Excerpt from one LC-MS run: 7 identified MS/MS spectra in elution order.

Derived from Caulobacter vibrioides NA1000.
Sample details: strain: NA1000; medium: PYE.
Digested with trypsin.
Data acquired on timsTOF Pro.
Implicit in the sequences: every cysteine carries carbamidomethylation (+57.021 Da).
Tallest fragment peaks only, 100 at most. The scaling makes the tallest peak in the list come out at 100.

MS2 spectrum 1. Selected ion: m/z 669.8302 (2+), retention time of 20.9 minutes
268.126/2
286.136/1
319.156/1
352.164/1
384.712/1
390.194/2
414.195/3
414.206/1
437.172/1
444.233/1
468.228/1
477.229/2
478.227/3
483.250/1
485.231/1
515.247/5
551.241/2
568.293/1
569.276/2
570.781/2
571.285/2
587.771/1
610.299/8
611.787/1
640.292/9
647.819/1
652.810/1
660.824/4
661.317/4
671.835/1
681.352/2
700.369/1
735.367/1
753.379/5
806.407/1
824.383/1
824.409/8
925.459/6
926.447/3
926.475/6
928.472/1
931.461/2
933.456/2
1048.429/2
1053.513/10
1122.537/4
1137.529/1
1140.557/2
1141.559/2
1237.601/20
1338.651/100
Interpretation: TPSQTALYSADGK
Probability: 0.99
Interpreted peaks: 319.156 is y3; 390.194 is y4; 477.229 is y5; 640.292 is y6; 753.379 is y7; 824.409 is y8; 925.459 is y9; 1053.513 is y10; 1140.557 is y11; 570.781 is y11^2; 1237.601 is y12; 286.136 is b3; 414.195 is b4; 515.247 is b5; 735.367 is y7-18; 806.407 is y8-18; 1122.537 is y11-18; 610.299 is y12-18^2; 268.126 is b3-18; 681.352 is b7-18; 931.461 is b9-18; 660.824 is p-18^2; 661.317 is p-17^2; 1338.651 is p; 485.231 is PSQTA internal; 571.285 is y11^2 iso1; 1141.559 is y11 iso1

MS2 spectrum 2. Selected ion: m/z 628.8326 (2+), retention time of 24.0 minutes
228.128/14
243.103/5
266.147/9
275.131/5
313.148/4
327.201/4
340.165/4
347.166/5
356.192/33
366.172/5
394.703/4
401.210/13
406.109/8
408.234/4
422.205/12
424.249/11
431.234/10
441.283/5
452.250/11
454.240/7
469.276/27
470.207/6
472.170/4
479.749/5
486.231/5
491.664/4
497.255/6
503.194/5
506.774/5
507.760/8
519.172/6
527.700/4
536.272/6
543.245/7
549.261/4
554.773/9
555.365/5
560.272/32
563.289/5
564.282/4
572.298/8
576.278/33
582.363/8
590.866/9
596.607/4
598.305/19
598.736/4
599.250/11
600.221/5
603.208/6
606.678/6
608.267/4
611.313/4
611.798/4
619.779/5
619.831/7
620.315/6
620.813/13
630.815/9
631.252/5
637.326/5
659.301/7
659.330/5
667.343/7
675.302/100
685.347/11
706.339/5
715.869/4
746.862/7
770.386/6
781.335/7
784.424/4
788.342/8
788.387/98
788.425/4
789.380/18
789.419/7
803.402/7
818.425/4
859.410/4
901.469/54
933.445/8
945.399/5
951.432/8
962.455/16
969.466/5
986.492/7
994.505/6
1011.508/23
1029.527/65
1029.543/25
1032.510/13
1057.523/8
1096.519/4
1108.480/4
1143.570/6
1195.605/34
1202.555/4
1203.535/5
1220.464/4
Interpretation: LNQLLDEQQR
Probability: 0.99
Interpreted peaks: 431.234 is y3; 560.272 is y4; 675.302 is y5; 788.387 is y6; 901.469 is y7; 1029.527 is y8; 1143.570 is y9; 356.192 is b3; 469.276 is b4; 582.363 is b5; 543.245 is y4-17; 563.289 is y9-18^2; 452.250 is b4-17; 441.283 is a4; 619.831 is p-18^2; 620.315 is p-17^2

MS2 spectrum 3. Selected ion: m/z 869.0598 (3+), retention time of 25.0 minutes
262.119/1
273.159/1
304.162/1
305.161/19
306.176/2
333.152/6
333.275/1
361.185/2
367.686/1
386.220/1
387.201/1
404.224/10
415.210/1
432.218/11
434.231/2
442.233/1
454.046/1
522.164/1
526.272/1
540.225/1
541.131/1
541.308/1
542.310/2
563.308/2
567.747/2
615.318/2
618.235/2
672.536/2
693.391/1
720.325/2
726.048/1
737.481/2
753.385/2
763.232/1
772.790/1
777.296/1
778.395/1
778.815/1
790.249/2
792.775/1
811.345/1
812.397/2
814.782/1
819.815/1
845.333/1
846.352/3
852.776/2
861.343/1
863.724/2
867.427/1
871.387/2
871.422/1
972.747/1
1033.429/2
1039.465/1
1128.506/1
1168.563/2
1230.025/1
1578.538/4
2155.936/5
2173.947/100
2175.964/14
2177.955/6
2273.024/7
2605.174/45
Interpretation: AGGFVPGGASLHNCMSDHGPDVASHK
Probability: 0.90
Interpreted peaks: 442.233 is y4; 541.308 is y5; 753.385 is y7; 846.352 is y15^2; 2173.947 is y21; 2273.024 is y22; 333.152 is b4; 432.218 is b5; 526.272 is b12^2; 1230.025 is b25^2; 2155.936 is y21-18; 1128.506 is y22-17^2; 720.325 is b15-17^2; 305.161 is a4; 404.224 is a5; 262.119 is GGF internal; 304.162 is GFV internal; 361.185 is GGFV internal

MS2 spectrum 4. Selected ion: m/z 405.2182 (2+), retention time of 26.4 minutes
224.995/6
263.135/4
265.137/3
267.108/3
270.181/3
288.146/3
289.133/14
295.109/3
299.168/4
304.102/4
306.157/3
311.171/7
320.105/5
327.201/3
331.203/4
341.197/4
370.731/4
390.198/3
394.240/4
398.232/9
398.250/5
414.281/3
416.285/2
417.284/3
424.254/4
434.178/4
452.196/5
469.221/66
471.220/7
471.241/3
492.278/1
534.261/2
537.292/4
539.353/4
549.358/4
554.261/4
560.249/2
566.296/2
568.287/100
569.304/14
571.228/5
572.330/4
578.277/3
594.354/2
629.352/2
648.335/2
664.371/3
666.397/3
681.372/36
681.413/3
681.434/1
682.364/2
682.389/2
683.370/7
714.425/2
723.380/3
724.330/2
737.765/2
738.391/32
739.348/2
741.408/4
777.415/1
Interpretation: AGLVYMR
Probability: 0.99
Interpreted peaks: 306.157 is y2; 469.221 is y3; 568.287 is y4; 681.372 is y5; 738.391 is y6; 288.146 is y2-18; 289.133 is y2-17; 452.196 is y3-17; 263.135 is VY internal; 270.181 is GLV internal; 295.109 is YM internal

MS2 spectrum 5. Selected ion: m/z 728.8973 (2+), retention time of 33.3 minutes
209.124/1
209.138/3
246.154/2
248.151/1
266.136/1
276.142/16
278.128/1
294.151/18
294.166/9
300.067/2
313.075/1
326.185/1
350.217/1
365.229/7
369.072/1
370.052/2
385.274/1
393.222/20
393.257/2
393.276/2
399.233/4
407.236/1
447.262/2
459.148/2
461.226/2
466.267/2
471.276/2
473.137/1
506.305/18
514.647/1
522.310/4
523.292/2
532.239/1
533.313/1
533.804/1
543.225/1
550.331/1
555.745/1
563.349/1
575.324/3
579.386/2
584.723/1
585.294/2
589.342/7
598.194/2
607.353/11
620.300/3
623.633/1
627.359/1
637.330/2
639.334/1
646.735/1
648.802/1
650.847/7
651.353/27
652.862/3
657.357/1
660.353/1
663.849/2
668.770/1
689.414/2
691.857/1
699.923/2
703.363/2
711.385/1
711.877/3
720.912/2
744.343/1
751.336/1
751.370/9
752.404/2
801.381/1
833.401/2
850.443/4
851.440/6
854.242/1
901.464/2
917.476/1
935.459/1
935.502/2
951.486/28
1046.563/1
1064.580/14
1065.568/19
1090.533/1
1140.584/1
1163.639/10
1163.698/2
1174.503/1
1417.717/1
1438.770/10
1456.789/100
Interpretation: GVHVITVNDYLAR
Probability: 0.99
Interpreted peaks: 246.154 is y2; 522.310 is y4; 637.330 is y5; 751.370 is y6; 850.443 is y7; 951.486 is y8; 1064.580 is y9; 1163.639 is y10; 650.847 is y11^2; 294.151 is b3; 393.222 is b4; 506.305 is b5; 607.353 is b6; 935.502 is b9; 620.300 is y5-17; 833.401 is y7-17; 1046.563 is y9-18; 276.142 is b3-18; 589.342 is b6-18; 917.476 is b9-18; 365.229 is a4; 1456.789 is p; 350.217 is HVI internal

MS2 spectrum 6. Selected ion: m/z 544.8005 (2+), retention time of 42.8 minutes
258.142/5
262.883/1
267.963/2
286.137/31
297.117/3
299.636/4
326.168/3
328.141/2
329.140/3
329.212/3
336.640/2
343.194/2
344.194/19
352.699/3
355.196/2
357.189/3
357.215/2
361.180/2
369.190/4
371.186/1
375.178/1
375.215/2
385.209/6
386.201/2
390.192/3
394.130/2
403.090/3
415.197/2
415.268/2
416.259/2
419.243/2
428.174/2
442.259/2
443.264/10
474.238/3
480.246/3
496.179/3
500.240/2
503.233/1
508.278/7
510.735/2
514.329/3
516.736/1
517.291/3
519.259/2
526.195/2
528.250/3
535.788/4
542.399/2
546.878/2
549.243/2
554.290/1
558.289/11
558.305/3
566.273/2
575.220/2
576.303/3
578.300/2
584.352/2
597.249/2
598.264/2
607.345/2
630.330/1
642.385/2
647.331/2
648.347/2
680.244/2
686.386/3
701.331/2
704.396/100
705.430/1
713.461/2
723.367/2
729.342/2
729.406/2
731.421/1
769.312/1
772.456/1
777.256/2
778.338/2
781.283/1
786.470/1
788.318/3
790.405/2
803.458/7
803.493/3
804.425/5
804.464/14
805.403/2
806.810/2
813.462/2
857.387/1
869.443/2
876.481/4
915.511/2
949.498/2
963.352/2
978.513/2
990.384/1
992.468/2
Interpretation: DGLVPVFVDK
Probability: 0.90
Interpreted peaks: 508.278 is y4; 607.345 is y5; 704.396 is y6; 352.699 is y6^2; 803.458 is y7; 286.137 is b3; 385.209 is b4; 343.194 is y3-18; 686.386 is y6-18; 344.194 is y6-17^2; 258.142 is a3; 357.215 is a4; 535.788 is p-18^2; 443.264 is VPVF internal; 558.289 is PVFVD internal

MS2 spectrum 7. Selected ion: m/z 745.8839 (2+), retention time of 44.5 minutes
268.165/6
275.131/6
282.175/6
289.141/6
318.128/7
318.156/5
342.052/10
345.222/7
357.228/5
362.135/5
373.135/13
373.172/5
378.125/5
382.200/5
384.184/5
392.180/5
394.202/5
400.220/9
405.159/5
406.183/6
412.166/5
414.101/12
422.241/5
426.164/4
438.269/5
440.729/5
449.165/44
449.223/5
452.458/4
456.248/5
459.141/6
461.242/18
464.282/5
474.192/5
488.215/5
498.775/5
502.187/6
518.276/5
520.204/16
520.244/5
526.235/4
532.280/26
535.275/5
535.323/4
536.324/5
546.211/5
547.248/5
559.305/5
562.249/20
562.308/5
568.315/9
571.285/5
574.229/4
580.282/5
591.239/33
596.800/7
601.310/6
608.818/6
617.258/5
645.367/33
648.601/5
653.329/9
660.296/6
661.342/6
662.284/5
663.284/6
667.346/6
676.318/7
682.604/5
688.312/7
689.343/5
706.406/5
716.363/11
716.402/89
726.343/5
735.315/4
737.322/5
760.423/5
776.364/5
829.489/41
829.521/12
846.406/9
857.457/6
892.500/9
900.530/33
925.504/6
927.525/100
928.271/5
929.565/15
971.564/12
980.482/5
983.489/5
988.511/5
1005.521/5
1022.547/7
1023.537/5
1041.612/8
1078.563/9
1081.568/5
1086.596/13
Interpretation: AADFDAALALANATR
Probability: 0.99
Interpreted peaks: 461.242 is y4; 532.280 is y5; 645.367 is y6; 716.402 is y7; 829.489 is y8; 900.530 is y9; 971.564 is y10; 1086.596 is y11; 520.204 is b5; 591.239 is b6; 662.284 is b7; 846.406 is b9; 535.275 is y11-17^2; 608.818 is y12-17^2; 502.187 is b5-18; 449.165 is ADFD internal